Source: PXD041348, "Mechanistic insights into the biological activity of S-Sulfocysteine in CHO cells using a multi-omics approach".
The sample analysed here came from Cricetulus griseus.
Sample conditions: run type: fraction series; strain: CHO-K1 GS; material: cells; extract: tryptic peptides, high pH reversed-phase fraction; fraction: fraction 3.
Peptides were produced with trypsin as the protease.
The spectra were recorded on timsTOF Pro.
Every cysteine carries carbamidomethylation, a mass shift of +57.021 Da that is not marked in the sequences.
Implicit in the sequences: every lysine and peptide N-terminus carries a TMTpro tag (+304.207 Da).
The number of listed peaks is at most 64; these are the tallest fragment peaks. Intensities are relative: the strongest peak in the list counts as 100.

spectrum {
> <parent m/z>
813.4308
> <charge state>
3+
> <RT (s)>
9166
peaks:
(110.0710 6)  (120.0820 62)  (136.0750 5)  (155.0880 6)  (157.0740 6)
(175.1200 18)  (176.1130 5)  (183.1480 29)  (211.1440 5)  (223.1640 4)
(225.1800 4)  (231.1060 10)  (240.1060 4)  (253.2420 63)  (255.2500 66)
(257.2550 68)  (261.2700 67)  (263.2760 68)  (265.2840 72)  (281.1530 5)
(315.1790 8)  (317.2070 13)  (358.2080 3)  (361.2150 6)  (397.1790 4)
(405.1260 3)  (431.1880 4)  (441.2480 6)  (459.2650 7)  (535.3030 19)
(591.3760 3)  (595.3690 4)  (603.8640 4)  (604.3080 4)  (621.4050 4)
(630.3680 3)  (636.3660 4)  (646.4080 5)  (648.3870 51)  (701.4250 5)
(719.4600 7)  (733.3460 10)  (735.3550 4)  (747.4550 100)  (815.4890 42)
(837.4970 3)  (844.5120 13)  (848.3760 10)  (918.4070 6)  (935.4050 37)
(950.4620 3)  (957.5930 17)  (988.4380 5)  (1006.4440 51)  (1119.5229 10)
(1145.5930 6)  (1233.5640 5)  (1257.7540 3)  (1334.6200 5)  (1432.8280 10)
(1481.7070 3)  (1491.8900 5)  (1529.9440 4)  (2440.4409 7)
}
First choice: TEIVPLFTNLASDEQDSVR
Conf.: 99%
Other candidates: -
PTMs: only the fixed ones
Calculated monoisotopic mass: 2437.2661 Da
Mass error: +1.8 ppm
Intensity explained: 41%
Cleavages seen: 15 of 18
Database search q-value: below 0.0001
From protein: Protein phosphatase 2, regulatory subunit A, beta (Ppp2r1b, A0A8C2N0K7)
Organism: Cricetulus griseus
Order taken from the database: T1-E2, Q15-D16, S17-V18
Fragment assignments:
m/z 175.1200: y1
m/z 361.2150: y3
m/z 604.3080: y5
m/z 733.3460: y6
m/z 848.3760: y7
m/z 935.4050: y8
m/z 1006.4440: y9
m/z 1119.5229: y10
m/z 1233.5640: y11
m/z 1334.6200: y12
m/z 1481.7070: y13
m/z 535.3030: b2
m/z 648.3870: b3
m/z 747.4550: b4
m/z 844.5120: b5
m/z 957.5930: b6
m/z 1432.8280: b10
m/z 988.4380: y9-H2O
m/z 630.3680: b3-H2O
m/z 719.4600: a4
m/z 120.0820: F immonium